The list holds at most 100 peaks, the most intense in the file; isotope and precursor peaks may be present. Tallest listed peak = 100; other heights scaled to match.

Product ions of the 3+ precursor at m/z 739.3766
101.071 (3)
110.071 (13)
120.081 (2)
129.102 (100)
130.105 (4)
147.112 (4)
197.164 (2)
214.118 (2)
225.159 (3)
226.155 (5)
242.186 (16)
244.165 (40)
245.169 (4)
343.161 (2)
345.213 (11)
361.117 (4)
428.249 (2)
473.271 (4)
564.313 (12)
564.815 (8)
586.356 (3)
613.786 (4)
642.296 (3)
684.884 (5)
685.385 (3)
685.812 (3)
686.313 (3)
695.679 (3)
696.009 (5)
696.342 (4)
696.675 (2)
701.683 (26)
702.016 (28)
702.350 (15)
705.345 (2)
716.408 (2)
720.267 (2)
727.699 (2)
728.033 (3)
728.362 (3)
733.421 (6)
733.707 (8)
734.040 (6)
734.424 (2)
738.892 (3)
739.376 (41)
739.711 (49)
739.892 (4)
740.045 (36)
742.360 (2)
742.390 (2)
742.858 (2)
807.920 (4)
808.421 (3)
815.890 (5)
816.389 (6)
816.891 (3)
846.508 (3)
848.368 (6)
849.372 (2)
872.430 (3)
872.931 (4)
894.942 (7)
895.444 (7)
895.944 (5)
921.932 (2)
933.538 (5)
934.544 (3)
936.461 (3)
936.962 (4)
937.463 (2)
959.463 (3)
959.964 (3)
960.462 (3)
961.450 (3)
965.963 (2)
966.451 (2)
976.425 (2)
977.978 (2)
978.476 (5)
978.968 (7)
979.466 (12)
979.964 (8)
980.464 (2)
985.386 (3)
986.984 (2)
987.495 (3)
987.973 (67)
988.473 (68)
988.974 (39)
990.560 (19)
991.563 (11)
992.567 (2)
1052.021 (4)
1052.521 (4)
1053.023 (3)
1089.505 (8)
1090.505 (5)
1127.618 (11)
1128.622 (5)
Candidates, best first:
1. [+43.0058]-LKGEMMDLQHGSLFLQTPK - 99%
Molecular formula: C97H158N26O29S2
Theoretical neutral mass: 2215.1129 Da
Explained intensity: 57%
Cleavages seen: 13 of 18
Order taken from the database: L1-M5, M6-D7
Interpreted peaks: 147.112: y1; 244.165: y2; 345.213: y3; 473.271: y4; 586.356: y5; 733.421: y6; 846.508: y7; 933.538: y8; 990.560: y9; 1127.618: y10; 564.313: y10(2+); 684.884: y12(2+); 807.920: y14(2+); 848.368: b7; 961.450: b8; 1089.505: b9; 613.786: b10(2+); 642.296: b11(2+); 685.812: b12(2+); 742.360: b13(2+); 815.890: b14(2+); 872.430: b15(2+); 936.461: b16(2+); 986.984: b17(2+); 226.155: y2-H2O; 977.978: b17-H2O(2+); 978.476: b17-NH3(2+); 129.102: a1; 733.707: p-NH3(3+); 739.376: p(3+); 101.071: imm(Q); 110.071: imm(H); 120.081: imm(F); 130.105: a1 isotope; 245.169: y2 isotope; 564.815: y10(2+) isotope; 685.385: y12(2+) isotope; 686.313: b12(2+) isotope; 734.040: p-NH3(3+) isotope; 734.424: y6 isotope; 739.711: p(3+) isotope; 740.045: p(3+) 2nd isotope; 742.858: b13(2+) isotope; 808.421: y14(2+) isotope; 816.389: b14(2+) isotope; 816.891: b14(2+) 2nd isotope; 849.372: b7 isotope; 872.931: b15(2+) isotope; 934.544: y8 isotope; 936.962: b16(2+) isotope; 937.463: b16(2+) 2nd isotope; 991.563: y9 isotope; 992.567: y9 2nd isotope; 1090.505: b9 isotope; 1128.622: y10 isotope

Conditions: The sample comes from Homo sapiens. Conditions of this sample: clinical group: histologically normal; time: fetal; material: brain; extract: SDS-PAGE gel protein fractionation; method: gel fractionation, LTQ Orbitrap Velos; fraction: 20. Protease used: trypsin. Precursors were fragmented using HCD.